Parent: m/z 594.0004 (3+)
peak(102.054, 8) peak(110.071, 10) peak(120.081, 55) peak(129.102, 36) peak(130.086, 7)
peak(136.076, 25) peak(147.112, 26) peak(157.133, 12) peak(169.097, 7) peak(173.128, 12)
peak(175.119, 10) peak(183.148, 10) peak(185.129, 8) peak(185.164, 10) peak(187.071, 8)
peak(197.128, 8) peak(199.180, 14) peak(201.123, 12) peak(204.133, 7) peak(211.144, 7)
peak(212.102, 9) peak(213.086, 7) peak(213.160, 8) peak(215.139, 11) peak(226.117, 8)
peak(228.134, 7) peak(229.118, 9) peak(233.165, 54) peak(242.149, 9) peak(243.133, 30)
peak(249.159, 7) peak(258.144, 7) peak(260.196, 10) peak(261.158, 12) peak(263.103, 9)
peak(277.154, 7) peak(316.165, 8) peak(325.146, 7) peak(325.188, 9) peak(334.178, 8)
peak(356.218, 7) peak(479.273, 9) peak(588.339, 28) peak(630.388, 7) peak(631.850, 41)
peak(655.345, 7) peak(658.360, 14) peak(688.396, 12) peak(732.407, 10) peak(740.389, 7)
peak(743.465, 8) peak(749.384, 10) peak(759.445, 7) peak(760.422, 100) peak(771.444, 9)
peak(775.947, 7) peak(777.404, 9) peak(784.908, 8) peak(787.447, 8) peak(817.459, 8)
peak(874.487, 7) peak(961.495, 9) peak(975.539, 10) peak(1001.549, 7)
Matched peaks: 175.119 = y1 | 588.339 = y10^2 | 631.850 = y11^2 | 688.396 = y12^2 | 760.422 = y14^2 | 261.158 = b2 | 233.165 = a2 | 258.144 = int. IGS | 325.188 = int. PLN | 479.273 = int. PQPR | 120.081 = immonium F
Peptide: FIGSISPLNPQPRPTR
How sure: strong, 90%
Modifications: none
Elemental formula: C80H130N24O22
Monoisotopic mass: 1778.9792 Da
Precursor error: +0.1 ppm
Intensity explained: 38%
Cleavages seen: 5 of 15

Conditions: Conditions of this sample: run type: standard. Note that fragmentation was by HCD. Material: synthetic peptides.